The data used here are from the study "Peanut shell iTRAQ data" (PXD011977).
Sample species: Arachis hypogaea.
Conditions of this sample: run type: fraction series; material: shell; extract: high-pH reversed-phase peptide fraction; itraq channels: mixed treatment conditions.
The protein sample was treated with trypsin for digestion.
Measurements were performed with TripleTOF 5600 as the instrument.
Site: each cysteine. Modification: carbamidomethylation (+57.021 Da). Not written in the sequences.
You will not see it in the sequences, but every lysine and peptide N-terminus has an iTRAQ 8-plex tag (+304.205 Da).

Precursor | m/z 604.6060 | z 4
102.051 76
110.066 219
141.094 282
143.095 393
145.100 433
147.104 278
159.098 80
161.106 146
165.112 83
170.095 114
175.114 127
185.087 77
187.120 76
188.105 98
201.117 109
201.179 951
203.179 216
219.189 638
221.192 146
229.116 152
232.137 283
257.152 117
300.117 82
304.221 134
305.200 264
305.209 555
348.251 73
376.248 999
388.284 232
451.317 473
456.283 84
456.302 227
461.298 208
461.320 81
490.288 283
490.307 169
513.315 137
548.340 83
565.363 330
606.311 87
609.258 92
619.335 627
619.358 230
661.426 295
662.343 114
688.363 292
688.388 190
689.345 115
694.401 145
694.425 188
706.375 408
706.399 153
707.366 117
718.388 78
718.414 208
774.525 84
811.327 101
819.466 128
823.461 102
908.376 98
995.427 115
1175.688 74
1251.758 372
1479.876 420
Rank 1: ANDTIKLDLEENK (firm)
PTMs: only the fixed ones | Precursor mass error: +6.8 ppm | Intensity explained: 31% | Bonds covered: 10 of 12 | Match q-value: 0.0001 | Observed mass: 2414.395 Da | Order taken from the database: D3-T4, L7-D8
Peaks accounted for: a1 348.251 | b1 376.248 | y1 451.317 | b2 490.288 | y2-NH3 548.340 | y2 565.363 | int. KLD 661.426 | b4-H2O 688.363 | b4-NH3 689.345 | y3 694.401 | b4 706.375 | b5 819.466 | y4 823.461 | b6 1251.758 | b8 1479.876